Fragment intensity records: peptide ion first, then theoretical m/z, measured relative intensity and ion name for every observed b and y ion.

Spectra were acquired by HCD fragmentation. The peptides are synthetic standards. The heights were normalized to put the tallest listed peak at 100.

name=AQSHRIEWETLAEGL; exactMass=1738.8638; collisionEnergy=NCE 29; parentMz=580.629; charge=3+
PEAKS
1351.675=2 (b11)
1137.544=7 (b9)
1008.501=5 (b8)
822.422=9 (b7)
804.892=9 (b14++)
776.381=14 (b13++)
727.375=2 (y12++)
711.860=48 (b12++)
693.379=7 (b6)
676.341=39 (b11++)
619.799=100 (b10++)
580.295=64 (b5)
569.275=36 (b9++)
504.754=7 (b8++)
411.714=5 (b7++)
389.203=2 (y4)
318.166=7 (y3)
200.103=7 (b2)
189.123=77 (y2)
132.102=59 (y1)

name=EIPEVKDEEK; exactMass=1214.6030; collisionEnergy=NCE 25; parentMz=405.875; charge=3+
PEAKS
876.431=3 (y7)
747.388=6 (y6)
648.320=3 (y5)
520.225=3 (y4)
487.245=100 (y8++)
469.229=3 (b4)
438.719=4 (y7++)
405.198=3 (y3)
374.198=3 (y6++)
324.664=1 (y5++)
276.155=5 (y2)
243.134=2 (b2)
147.113=3 (y1)

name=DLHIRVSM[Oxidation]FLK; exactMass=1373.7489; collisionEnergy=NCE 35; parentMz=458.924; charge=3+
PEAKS
1115.567=6 (b9)
968.498=14 (b8)
821.463=6 (b7)
740.401=11 (y6)
641.333=6 (y5)
635.362=11 (b5)
630.368=6 (y10++)
573.826=97 (y9++)
558.287=14 (b9++)
554.301=3 (y4)
505.297=69 (y8++)
484.753=80 (b8++)
479.261=6 (b4)
448.755=17 (y7++)
411.235=43 (b7++)
407.265=11 (y3)
370.704=46 (y6++)
367.719=6 (b6++)
366.177=46 (b3)
318.185=17 (b5++)
260.197=29 (y2)
229.118=14 (b2)
147.113=100 (y1)

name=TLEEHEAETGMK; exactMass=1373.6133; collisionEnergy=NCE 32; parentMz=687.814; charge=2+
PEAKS
1228.515=10 (b11)
1160.489=100 (y10)
1097.475=39 (b10)
1031.446=67 (y9)
939.405=26 (b8)
902.404=81 (y8)
810.363=16 (b7)
765.345=86 (y7)
739.326=26 (b6)
637.290=56 (y11++)
636.302=63 (y6)
610.283=24 (b5)
580.748=73 (y10++)
565.265=15 (y5)
516.227=25 (y9++)
451.705=67 (y8++)
436.222=47 (y4)
344.182=25 (b3)
335.175=17 (y3)
278.153=19 (y2)
215.139=97 (b2)
147.113=53 (y1)

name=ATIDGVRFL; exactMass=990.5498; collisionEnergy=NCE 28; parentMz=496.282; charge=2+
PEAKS
920.520=3 (y8)
860.462=2 (b8)
819.472=48 (y7)
713.394=3 (b7)
706.388=100 (y6)
591.361=54 (y5)
534.340=5 (y4)
460.764=2 (y8++)
435.271=9 (y3)
410.240=11 (y7++)
401.203=3 (b4)
279.170=2 (y2)
173.092=25 (b2)
132.102=2 (y1)

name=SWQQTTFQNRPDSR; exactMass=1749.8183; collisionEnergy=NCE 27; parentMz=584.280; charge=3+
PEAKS
739.361=100 (y12++)
675.331=63 (y11++)
611.302=35 (y10++)
560.778=15 (y9++)
530.236=2 (b4)
510.254=8 (y8++)
474.231=1 (y4)
436.720=3 (y7++)
402.177=5 (b3)
372.691=2 (y6++)
274.119=32 (b2)
262.151=19 (y2)

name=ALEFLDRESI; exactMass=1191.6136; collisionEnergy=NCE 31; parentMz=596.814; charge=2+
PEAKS
1121.584=2 (y9)
1061.526=8 (b9)
1008.500=92 (y8)
974.494=8 (b8)
879.457=100 (y7)
845.452=5 (b7)
732.389=58 (y6)
619.305=48 (y5)
504.278=18 (y4)
461.239=4 (b4)
440.232=1 (y7++)
366.698=2 (y6++)
314.171=23 (b3)
219.134=7 (y2)
185.128=57 (b2)
132.102=8 (y1)

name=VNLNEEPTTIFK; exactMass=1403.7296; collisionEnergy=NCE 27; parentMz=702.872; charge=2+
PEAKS
1305.668=5 (y11)
1191.626=52 (y10)
1078.542=82 (y9)
964.499=50 (y8)
835.456=38 (y7)
706.413=80 (y6)
699.331=5 (b6)
653.338=5 (y11++)
609.361=5 (y5)
596.316=11 (y10++)
570.288=7 (b5)
539.774=2 (y9++)
508.313=5 (y4)
441.246=5 (b4)
407.265=6 (y3)
327.203=17 (b3)
294.181=25 (y2)
214.119=100 (b2)
147.113=9 (y1)

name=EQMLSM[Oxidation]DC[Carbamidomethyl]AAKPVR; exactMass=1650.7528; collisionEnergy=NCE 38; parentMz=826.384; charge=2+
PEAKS
1263.618=11 (y11)
1150.534=16 (y10)
916.467=38 (y8)
801.440=60 (y7)
641.409=18 (y6)
575.771=11 (y10++)
570.372=17 (y5)
499.335=26 (y4)
389.149=28 (b3)
371.240=100 (y3)
274.187=6 (y2)
258.108=93 (b2)
175.119=30 (y1)

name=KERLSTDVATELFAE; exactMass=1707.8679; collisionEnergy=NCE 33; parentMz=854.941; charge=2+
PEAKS
1490.785=7 (b13)
1343.717=29 (b12)
1230.632=60 (b11)
1101.590=6 (b10)
1000.542=34 (b9)
929.505=30 (b8)
830.437=43 (b7)
745.896=14 (b13++)
672.362=54 (b12++)
615.820=100 (b11++)
551.299=28 (b10++)
500.775=25 (b9++)
479.250=3 (y4)
465.256=13 (b8++)
415.722=9 (b7++)
366.166=14 (y3)
148.060=27 (y1)

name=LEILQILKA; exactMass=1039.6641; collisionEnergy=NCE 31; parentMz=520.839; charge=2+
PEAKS
927.587=21 (y8)
823.529=2 (b7)
798.545=65 (y7)
710.445=11 (b6)
685.461=38 (y6)
597.361=12 (b5)
572.377=21 (y5)
469.302=8 (b4)
444.318=12 (y4)
399.776=3 (y7++)
356.218=23 (b3)
343.234=2 (y6++)
331.234=15 (y3)
243.134=100 (b2)
218.150=30 (y2)

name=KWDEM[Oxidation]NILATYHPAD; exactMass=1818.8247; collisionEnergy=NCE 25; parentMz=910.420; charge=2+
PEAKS
1518.705=11 (b12)
1381.646=16 (b11)
1218.582=9 (b10)
1117.535=12 (b9)
1114.553=5 (y10)
1046.498=12 (b8)
1000.510=4 (y9)
933.413=14 (b7)
887.426=26 (y8)
846.372=17 (y14++)
843.901=38 (b14++)
820.329=2 (b6)
808.382=11 (b13++)
774.342=21 (y7)
759.856=97 (b12++)
703.305=26 (y6)
609.795=3 (b10++)
602.257=9 (y5)
559.251=6 (b4)
439.194=18 (y4)
430.208=9 (b3)
315.182=6 (b2)
302.135=100 (y3)

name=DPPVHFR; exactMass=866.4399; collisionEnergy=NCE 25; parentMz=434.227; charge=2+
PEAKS
655.367=40 (y5)
558.315=4 (y4)
459.246=5 (y3)
376.714=100 (y6++)
328.187=15 (y5++)
322.187=2 (y2)
310.140=2 (b3)
213.087=7 (b2)